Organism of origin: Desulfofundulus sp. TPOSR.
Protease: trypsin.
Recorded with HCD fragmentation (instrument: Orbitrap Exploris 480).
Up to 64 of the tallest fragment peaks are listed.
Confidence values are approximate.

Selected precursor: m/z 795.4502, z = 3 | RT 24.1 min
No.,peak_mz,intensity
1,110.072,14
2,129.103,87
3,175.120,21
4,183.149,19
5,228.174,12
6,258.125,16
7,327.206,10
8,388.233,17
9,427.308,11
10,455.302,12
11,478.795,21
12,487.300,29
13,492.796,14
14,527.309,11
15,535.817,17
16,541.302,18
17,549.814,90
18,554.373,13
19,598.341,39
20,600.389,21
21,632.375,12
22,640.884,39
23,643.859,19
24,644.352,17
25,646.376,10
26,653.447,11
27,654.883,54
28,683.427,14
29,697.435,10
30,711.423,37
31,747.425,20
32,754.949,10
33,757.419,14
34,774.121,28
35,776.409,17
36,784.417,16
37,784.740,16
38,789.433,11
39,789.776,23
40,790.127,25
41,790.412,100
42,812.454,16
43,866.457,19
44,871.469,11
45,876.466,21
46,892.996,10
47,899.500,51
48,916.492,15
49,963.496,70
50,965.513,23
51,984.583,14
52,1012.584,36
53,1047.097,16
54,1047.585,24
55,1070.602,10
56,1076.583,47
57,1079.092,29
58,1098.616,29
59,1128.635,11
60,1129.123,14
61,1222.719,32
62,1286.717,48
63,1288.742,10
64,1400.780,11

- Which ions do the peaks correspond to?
  175.120 is y1, 388.233 is y4, 487.300 is y5, 600.389 is y6, 747.425 is y7, 876.466 is y8, 963.496 is y9, 1076.583 is y10, 1286.717 is y12, 643.859 is y12++, 1400.780 is y13, 866.457 is y16++, 965.513 is y18++, 1079.092 is y20++, 1128.635 is y21++, 228.174 is b2, 455.302 is b4, 554.373 is b5, 653.447 is b6, 984.583 is b9, 492.796 is b9++, 1098.616 is b10, 549.814 is b10++, 598.341 is b11++, 654.883 is b12++, 711.423 is b13++, 754.949 is b14++, 892.996 is b16++, 683.427 is y7-CH4SO, 899.500 is y9-CH4SO, 1012.584 is y10-CH4SO, 1222.719 is y12-CH4SO, 1047.097 is y20-CH4SO++, 541.302 is b10-NH3++, 646.376 is b12-NH3++, 427.308 is a4, 774.121 is precursor-CH4SO+++, 789.433 is precursor-H2O+++, 789.776 is precursor-NH3+++, 327.206 is VNI internal, 110.072 is Imm-H

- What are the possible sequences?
  KVNIVVHGHNPLLSEM[Oxidation]IVAAAR
Match confidence: very strong, 99%

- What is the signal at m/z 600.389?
  The signal at m/z 600.389 is annotated y6: the last 6 residues (IVAAAR), charge 1+.

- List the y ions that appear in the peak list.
  y1, y4, y5, y6, y7, y8, y9, y10, y12, y13, y16, y18, y20 and y21.